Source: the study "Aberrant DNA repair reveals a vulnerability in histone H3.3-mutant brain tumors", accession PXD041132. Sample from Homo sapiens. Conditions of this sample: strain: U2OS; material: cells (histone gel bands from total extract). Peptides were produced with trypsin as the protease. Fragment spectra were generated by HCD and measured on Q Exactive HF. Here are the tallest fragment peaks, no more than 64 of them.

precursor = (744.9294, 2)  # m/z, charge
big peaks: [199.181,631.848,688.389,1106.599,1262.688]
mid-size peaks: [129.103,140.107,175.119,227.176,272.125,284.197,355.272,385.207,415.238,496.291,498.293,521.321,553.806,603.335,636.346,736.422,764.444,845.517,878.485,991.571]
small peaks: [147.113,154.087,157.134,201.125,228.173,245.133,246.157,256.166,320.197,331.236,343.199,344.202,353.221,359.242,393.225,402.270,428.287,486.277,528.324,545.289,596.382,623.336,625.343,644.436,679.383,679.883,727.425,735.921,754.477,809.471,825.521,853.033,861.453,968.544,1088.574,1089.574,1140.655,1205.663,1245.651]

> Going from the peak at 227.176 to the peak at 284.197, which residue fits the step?
The gap amounts to 57.021; the matching residue is glycine (G) at residue mass 57.021.

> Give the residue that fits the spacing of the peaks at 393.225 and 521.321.
The two peaks differ by 128.096; this matches lysine (K), residue mass 128.095.

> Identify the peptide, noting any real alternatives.
IIGVDINKDKFAR (0.99)

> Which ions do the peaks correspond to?
631.848: y11++, 199.181: a2, 1262.688: y11, 1106.599: y9, 688.389: y12++, 284.197: b3, 878.485: y7, 521.321: y4, 227.176: b2, 991.571: y8, 175.119: y1, 553.806: y9++, 636.346: y5, 764.444: y6, 736.422: precursor-NH3++, 498.293: b5, 385.207: internal IGVD, 272.125: internal GVD, 496.291: y8++, 603.335: y10++, 623.336: y11-NH3++, 968.544: b9, 1089.574: y9-NH3, 393.225: y3, 735.921: precursor-H2O++, 1205.663: y10, 679.883: y12-NH3++, 1245.651: y11-NH3, 679.383: y12-H2O++, 861.453: y7-NH3, 246.157: y2, 545.289: y9-NH3++

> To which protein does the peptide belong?
Alcohol dehydrogenase class-3 (ADH5, P11766), residues 219 to 231.

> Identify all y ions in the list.
y1, y2, y3, y4, y5, y6, y7, y8, y9, y10, y11 and y12.

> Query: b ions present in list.
b2, b3, b5 and b9.

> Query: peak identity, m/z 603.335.
The peak at m/z 603.335 is the ion y10++, which here means the last 10 residues (VDINKDKFAR), charge 2+.